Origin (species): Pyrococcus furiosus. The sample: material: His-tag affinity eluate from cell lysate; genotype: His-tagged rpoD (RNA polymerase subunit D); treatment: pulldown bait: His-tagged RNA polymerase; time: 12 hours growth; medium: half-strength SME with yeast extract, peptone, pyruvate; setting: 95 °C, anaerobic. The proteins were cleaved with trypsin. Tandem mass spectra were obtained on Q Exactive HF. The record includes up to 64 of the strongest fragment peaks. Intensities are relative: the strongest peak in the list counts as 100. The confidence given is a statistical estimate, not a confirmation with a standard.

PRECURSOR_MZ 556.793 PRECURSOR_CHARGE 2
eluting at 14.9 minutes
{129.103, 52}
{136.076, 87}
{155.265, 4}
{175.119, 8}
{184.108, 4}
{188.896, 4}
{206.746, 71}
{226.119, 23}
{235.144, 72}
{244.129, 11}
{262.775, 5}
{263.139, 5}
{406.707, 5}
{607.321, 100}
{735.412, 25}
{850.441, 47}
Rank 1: YVDKPAYTR
Confidence in the match: 0.99
Alternative assignments: -
Formula: C51H77N13O15
From protein: Large ribosomal subunit protein uL16 (rpl10e, Q9UWP5)
Species: Pyrococcus furiosus
Annotation: 136.076 is immonium Y | 175.119 is y_1 | 235.144 is a_2 | 244.129 is DK internal | 263.139 is b_2 | 607.321 is y_5 | 735.412 is y_6 | 850.441 is y_7